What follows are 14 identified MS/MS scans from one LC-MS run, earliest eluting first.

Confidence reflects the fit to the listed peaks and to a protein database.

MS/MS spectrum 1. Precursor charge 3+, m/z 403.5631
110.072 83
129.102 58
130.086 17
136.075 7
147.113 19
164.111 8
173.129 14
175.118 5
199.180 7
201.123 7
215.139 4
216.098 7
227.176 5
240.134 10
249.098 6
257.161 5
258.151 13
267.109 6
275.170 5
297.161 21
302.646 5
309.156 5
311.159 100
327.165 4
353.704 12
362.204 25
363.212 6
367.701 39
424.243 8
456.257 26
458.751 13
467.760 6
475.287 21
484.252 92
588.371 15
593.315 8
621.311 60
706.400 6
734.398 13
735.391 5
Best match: RTPEHLISQK
How sure: very strong, 99%
Precursor mass error: +0.1 ppm | Measured neutral mass: 1207.667 Da
Peak labels:
147.11	y1
275.17	y2
362.20	y3
475.29	y4
588.37	y5
484.25	b4
621.31	b5
311.16	b5++
734.40	b6
367.70	b6++
424.24	b7++
467.76	b8++
129.10	y1-H2O
130.09	y1-NH3
257.16	y2-H2O
302.65	b5-NH3++
458.75	b8-H2O++
456.26	a4
593.32	a5
706.40	a6
173.13	internal IS-CO
199.18	internal LI-CO
201.12	internal IS
216.10	internal SQ
227.18	internal LI
249.10	internal EH-H2O
267.11	internal EH
110.07	imm. H

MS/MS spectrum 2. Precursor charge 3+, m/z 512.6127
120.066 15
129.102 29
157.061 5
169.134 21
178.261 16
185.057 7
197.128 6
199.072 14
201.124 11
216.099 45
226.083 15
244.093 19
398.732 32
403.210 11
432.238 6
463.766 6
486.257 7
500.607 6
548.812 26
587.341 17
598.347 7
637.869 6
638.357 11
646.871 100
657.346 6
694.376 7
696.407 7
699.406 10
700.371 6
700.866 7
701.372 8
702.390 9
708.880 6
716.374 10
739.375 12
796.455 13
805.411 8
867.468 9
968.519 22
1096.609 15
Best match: NEPVKTKTRTFNT
How sure: very strong, 99%
Precursor mass error: +3.8 ppm | Measured neutral mass: 1534.816 Da
Peak labels:
120.07	y1
739.38	y6
867.47	y7
968.52	y8
1096.61	y9
548.81	y9++
598.35	y10++
646.87	y11++
244.09	b2
708.88	b12++
637.87	y11-H2O++
638.36	y11-NH3++
702.39	y12-H2O++
226.08	b2-H2O
700.37	b12-NH3++
216.10	a2
169.13	internal PV-CO
197.13	internal PV
700.87	b12-NH3++ isotope
701.37	b12-NH3++ 2nd isotope

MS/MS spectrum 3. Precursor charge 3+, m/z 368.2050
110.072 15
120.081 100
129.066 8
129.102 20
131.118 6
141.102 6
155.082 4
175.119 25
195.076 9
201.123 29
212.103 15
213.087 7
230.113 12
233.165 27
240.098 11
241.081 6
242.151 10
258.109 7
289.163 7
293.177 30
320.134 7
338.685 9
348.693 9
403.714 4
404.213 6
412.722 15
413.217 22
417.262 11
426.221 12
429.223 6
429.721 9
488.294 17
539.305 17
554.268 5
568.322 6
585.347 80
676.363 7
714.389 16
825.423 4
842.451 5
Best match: FIQEPAKNR
How sure: very strong, 99%
Precursor mass error: +0.1 ppm | Measured neutral mass: 1101.593 Da
Peak labels:
175.12	y1
289.16	y2
417.26	y3
488.29	y4
585.35	y5
293.18	y5++
714.39	y6
842.45	y7
568.32	y5-NH3
348.69	y6-H2O++
825.42	y7-NH3
412.72	y7-H2O++
413.22	y7-NH3++
233.17	a2
230.11	internal QE-CO
240.10	internal QE-H2O
242.15	internal IQ
258.11	internal QE
120.08	imm. F

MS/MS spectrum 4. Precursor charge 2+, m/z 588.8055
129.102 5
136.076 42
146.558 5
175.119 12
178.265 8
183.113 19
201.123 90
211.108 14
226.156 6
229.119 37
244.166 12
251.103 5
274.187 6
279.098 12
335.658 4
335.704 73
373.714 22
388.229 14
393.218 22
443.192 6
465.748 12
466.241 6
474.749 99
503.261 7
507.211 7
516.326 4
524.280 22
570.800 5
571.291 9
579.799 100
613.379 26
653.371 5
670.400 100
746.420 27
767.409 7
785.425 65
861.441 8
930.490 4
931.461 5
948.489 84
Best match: EVYDGPKNVR
How sure: very strong, 99%
Precursor mass error: +2.5 ppm | Measured neutral mass: 1175.596 Da
Peak labels:
175.12	y1
274.19	y2
388.23	y3
516.33	y4
613.38	y5
670.40	y6
335.70	y6++
785.43	y7
393.22	y7++
948.49	y8
474.75	y8++
524.28	y9++
229.12	b2
507.21	b4
653.37	y6-NH3
767.41	y7-H2O
930.49	y8-H2O
931.46	y8-NH3
465.75	y8-H2O++
466.24	y8-NH3++
211.11	b2-H2O
201.12	a2
579.80	precursor-H2O++
226.16	internal PK
251.10	internal YD-CO
279.10	internal YD
136.08	imm. Y

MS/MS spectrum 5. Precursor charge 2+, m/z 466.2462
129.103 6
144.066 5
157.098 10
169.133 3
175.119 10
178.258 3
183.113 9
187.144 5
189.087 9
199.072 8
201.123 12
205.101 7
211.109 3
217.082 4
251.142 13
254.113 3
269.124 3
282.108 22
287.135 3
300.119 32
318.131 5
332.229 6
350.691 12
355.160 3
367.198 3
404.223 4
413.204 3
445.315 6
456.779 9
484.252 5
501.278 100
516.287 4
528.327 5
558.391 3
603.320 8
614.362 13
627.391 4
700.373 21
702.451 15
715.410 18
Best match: DTTLPASAR
How sure: very strong, 99%
Precursor mass error: +0.8 ppm | Measured neutral mass: 930.478 Da
Peak labels:
175.12	y1
404.22	y4
501.28	y5
251.14	y5++
614.36	y6
715.41	y7
217.08	b2
318.13	b3
484.25	y5-NH3
199.07	b2-H2O
300.12	b3-H2O
413.20	b4-H2O
189.09	a2

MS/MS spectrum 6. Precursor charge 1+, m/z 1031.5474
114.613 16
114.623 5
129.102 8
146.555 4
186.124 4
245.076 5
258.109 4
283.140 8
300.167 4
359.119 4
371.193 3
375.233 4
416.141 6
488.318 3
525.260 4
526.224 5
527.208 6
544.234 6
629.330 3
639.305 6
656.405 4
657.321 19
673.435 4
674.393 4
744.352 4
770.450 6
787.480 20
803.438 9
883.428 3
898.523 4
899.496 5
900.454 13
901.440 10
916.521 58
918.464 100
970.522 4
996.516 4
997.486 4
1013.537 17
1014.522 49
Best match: DENGKISRL
How sure: very strong, 99%
Precursor mass error: -0.6 ppm | Measured neutral mass: 1030.540 Da
Peak labels:
375.23	y3
488.32	y4
673.44	y6
787.48	y7
916.52	y8
245.08	b2
359.12	b3
416.14	b4
544.23	b5
657.32	b6
744.35	b7
900.45	b8
656.41	y6-NH3
770.45	y7-NH3
899.50	y8-NH3
526.22	b5-H2O
527.21	b5-NH3
639.31	b6-H2O
883.43	b8-NH3
1013.54	precursor-H2O
1014.52	precursor-NH3
186.12	internal GK
300.17	internal NGK

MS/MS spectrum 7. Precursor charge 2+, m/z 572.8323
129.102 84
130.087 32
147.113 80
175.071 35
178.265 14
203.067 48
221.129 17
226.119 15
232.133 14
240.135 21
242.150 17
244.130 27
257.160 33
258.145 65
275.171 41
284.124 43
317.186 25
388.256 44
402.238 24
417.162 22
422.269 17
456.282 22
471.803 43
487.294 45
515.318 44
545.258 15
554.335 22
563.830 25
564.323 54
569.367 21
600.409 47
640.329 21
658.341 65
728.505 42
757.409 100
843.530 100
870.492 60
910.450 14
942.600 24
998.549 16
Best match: DSVDKIVIQK
How sure: very strong, 99%
Precursor mass error: +0.1 ppm | Measured neutral mass: 1143.650 Da
Peak labels:
147.11	y1
275.17	y2
388.26	y3
600.41	y5
728.51	y6
843.53	y7
422.27	y7++
942.60	y8
471.80	y8++
515.32	y9++
203.07	b2
417.16	b4
545.26	b5
658.34	b6
757.41	b7
870.49	b8
998.55	b9
129.10	y1-H2O
130.09	y1-NH3
257.16	y2-H2O
258.15	y2-NH3
284.12	b3-H2O
640.33	b6-H2O
175.07	a2
563.83	precursor-H2O++
564.32	precursor-NH3++
242.15	internal IQ
244.13	internal DK
456.28	internal VDKI

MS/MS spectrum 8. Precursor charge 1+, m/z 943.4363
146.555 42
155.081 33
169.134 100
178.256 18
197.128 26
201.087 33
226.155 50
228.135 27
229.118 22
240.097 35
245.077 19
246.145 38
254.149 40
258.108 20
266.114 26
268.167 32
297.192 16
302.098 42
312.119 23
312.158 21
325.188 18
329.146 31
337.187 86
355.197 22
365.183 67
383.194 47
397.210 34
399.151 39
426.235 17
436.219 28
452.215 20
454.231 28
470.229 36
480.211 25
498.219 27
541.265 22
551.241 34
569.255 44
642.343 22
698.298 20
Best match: DEGPVAEQV
How sure: very strong, 99%
Precursor mass error: -0.4 ppm | Measured neutral mass: 942.429 Da
Peak labels:
246.15	y2
642.34	y6
245.08	b2
302.10	b3
399.15	b4
498.22	b5
569.26	b6
698.30	b7
228.14	y2-H2O
480.21	b5-H2O
551.24	b6-H2O
541.27	a6
254.15	internal GPV
268.17	internal PVA
325.19	internal GPVA
329.15	internal AEQ
383.19	internal EGPV
397.21	internal PVAE

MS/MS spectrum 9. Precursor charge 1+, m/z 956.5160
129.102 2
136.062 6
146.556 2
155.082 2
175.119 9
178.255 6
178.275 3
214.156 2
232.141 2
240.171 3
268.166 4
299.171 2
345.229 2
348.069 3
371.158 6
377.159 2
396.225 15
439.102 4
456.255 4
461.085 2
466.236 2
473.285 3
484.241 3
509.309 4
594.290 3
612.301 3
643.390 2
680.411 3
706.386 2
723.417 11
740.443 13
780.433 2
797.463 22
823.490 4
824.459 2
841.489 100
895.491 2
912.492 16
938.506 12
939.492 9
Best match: DTPGIQIGR
How sure: very strong, 99%
Precursor mass error: +0.0 ppm | Measured neutral mass: 955.509 Da
Peak labels:
175.12	y1
232.14	y2
345.23	y3
473.29	y4
643.39	y6
740.44	y7
841.49	y8
371.16	b4
484.24	b5
612.30	b6
456.26	y4-NH3
723.42	y7-NH3
824.46	y8-NH3
594.29	b6-H2O
938.51	precursor-H2O
939.49	precursor-NH3
155.08	internal PG
268.17	internal PGI
299.17	internal GIQ
396.23	internal PGIQ
509.31	internal PGIQI

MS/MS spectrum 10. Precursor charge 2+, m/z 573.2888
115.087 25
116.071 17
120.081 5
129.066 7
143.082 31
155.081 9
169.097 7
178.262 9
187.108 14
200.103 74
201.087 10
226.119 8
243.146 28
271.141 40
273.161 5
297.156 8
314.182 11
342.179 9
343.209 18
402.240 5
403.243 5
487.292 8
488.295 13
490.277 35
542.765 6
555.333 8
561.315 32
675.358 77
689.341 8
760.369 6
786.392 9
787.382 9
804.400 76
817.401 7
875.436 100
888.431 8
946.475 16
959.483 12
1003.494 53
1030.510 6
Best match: AAGAAENAFRAP
How sure: very strong, 99%
Precursor mass error: +0.5 ppm | Measured neutral mass: 1144.563 Da
Peak labels:
116.07	y1
187.11	y2
343.21	y3
490.28	y4
561.32	y5
675.36	y6
804.40	y7
875.44	y8
946.48	y9
1003.49	y10
143.08	b2
200.10	b3
271.14	b4
342.18	b5
1030.51	b11
169.10	y2-H2O
786.39	y7-H2O
115.09	a2
243.15	a4
314.18	a5
129.07	internal AG
201.09	internal AE
120.08	imm. F

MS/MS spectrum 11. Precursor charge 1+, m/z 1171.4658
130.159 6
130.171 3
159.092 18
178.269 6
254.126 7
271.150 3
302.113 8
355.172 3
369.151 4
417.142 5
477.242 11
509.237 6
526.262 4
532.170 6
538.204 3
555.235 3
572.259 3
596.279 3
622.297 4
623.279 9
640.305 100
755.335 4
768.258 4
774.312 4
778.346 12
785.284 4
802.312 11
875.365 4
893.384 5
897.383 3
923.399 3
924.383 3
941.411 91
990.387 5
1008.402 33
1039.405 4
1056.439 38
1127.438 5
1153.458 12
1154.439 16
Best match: DDWDNRTSY
How sure: very strong, 99%
Precursor mass error: +0.6 ppm | Measured neutral mass: 1170.459 Da
Peak labels:
526.26	y4
640.31	y5
755.34	y6
941.41	y7
1056.44	y8
417.14	b3
532.17	b4
802.31	b6
990.39	b8
509.24	y4-NH3
622.30	y5-H2O
623.28	y5-NH3
923.40	y7-H2O
924.38	y7-NH3
1039.41	y8-NH3
785.28	b6-NH3
774.31	a6
1153.46	precursor-H2O
1154.44	precursor-NH3
271.15	internal NR
302.11	internal DW
572.26	internal WDNR
159.09	imm. W

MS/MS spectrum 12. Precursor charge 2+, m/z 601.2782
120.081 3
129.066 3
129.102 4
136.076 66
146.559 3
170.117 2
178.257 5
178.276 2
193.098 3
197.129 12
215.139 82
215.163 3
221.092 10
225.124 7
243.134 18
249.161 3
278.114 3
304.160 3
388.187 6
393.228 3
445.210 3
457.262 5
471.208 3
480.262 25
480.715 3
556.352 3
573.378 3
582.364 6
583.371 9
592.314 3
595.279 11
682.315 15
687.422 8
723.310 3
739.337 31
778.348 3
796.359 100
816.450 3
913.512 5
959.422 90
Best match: EIYGGSDSRFA
How sure: very strong, 99%
Precursor mass error: +0.6 ppm | Measured neutral mass: 1200.542 Da
Peak labels:
393.23	y3
480.26	y4
595.28	y5
682.32	y6
739.34	y7
796.36	y8
959.42	y9
243.13	b2
778.35	y8-H2O
471.21	y9-H2O++
225.12	b2-H2O
388.19	b3-H2O
445.21	b4-H2O
215.14	a2
193.10	internal YG-CO
221.09	internal YG
278.11	internal YGG
120.08	imm. F
136.08	imm. Y

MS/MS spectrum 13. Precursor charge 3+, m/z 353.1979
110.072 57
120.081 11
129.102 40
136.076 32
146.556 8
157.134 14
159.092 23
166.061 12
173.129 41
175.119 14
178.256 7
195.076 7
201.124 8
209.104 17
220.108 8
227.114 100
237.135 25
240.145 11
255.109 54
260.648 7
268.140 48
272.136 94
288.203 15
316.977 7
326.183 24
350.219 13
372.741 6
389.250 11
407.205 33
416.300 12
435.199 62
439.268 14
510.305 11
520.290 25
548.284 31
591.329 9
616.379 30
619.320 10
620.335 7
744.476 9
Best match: DRYLAIVHA
How sure: very strong, 99%
Precursor mass error: +0.2 ppm | Measured neutral mass: 1056.572 Da
Peak labels:
227.11	y2
326.18	y3
439.27	y4
510.31	y5
272.14	b2
435.20	b3
548.28	b4
619.32	b5
209.10	y2-H2O
255.11	b2-NH3
407.21	a3
520.29	a4
591.33	a5
237.14	internal VH
350.22	internal IVH
110.07	imm. H
136.08	imm. Y

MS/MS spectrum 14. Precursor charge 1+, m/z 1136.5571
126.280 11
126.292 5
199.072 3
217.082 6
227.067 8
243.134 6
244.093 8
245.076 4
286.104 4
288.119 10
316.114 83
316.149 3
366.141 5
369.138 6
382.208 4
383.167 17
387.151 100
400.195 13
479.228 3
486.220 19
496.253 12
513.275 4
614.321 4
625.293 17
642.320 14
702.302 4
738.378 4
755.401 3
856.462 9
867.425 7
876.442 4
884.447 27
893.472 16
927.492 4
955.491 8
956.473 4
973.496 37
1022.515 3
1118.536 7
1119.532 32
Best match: NERLELEAY
How sure: very strong, 99%
Precursor mass error: -1.0 ppm | Measured neutral mass: 1135.550 Da
Peak labels:
893.47	y7
1022.52	y8
244.09	b2
400.20	b3
513.28	b4
642.32	b5
755.40	b6
884.45	b7
955.49	b8
876.44	y7-NH3
496.25	b4-NH3
625.29	b5-NH3
738.38	b6-NH3
867.43	b7-NH3
614.32	a5
927.49	a8
1118.54	precursor-H2O
1119.53	precursor-NH3

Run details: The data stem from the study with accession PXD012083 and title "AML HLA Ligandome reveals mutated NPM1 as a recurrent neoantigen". Biological source: Homo sapiens. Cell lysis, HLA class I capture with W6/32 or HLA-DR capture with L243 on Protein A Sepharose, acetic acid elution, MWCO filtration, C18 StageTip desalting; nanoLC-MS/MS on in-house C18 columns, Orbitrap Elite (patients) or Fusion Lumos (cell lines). The sample: clinical group: acute myeloid leukemia; extract: HLA-bound peptides (immunoprecipitation). Undigested sample; no protease applied. The technique used to fragment the peptides was HCD.